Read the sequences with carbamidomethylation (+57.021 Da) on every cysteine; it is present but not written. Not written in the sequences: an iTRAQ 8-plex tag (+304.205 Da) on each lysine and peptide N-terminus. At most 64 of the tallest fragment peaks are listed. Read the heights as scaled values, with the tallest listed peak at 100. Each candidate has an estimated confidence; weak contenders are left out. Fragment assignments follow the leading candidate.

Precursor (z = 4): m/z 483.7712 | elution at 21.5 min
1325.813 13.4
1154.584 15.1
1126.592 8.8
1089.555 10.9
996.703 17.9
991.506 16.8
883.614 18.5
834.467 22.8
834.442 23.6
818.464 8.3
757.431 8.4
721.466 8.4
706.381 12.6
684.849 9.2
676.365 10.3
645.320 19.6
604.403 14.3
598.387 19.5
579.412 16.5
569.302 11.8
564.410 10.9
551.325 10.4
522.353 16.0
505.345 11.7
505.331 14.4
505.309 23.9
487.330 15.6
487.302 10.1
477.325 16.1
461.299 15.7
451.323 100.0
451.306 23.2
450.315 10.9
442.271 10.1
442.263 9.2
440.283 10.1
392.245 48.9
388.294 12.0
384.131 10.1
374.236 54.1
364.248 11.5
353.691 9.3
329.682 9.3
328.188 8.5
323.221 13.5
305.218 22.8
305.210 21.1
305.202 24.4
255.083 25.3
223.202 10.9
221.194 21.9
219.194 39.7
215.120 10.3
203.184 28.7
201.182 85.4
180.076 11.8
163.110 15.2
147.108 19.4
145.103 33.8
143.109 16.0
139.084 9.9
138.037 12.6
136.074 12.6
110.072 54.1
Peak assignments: y1 +K at 451.323, y2 +I at 564.410, b3 +TYH at 706.381, b3++ at 353.691, b6 +IGD at 991.506, b7 +Y at 1154.584, b9++ +VD at 684.849, b2-H2O at 551.325, a7 at 1126.592, Imm-H at 110.072, Imm-Y at 136.074
Best hit: TYHIGDYVDIK - 99%
PTMs: only the fixed ones; Theoretical neutral mass: 1931.0614 Da; Matched intensity: 21%; Cleavages seen: 5 of 10; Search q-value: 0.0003; Neutral mass: 1931.056 Da; Stretches of unproven order: T1-H3, I4-D6, V8-D9

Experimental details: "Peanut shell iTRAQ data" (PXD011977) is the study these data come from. Source species: Arachis hypogaea. Sample conditions: run type: fraction series; material: shell; extract: high-pH reversed-phase peptide fraction; itraq channels: mixed treatment conditions. The enzyme used for digestion was trypsin. For these measurements the instrument was TripleTOF 5600.